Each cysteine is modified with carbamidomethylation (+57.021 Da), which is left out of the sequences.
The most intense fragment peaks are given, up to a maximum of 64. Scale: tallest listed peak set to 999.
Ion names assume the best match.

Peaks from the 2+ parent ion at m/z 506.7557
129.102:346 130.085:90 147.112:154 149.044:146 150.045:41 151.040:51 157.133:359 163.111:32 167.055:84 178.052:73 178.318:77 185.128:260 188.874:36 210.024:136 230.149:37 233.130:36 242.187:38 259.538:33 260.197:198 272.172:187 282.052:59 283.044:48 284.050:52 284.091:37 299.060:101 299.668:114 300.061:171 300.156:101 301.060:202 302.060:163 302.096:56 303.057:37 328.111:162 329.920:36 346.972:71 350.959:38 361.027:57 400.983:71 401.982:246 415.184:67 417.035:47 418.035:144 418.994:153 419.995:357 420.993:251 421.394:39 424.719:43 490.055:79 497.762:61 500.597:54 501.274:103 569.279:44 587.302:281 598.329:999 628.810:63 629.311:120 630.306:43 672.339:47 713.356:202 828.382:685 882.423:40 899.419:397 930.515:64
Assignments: 598.329 y_5; 828.382 y_7; 899.419 y_8; 157.133 a_2; 185.128 b_2; 713.356 y_6; 272.172 y_2; 328.111 int. DDP; 299.668 y_5++; 501.274 y_4; 300.156 b_3; 415.184 b_4; 302.096 int. ADD
Putative peptide: LADDPTQPR, probability 99%
Formula: C42H69N13O16; Calculated monoisotopic mass: 1011.4985 Da; Error: -1.7 ppm; Share of listed intensity explained: 43%; Cleavages seen: 6 of 8; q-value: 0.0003

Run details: The digest was prepared with trypsin. The fragmentation method was HCD, and the measurements were made on LTQ Orbitrap Elite.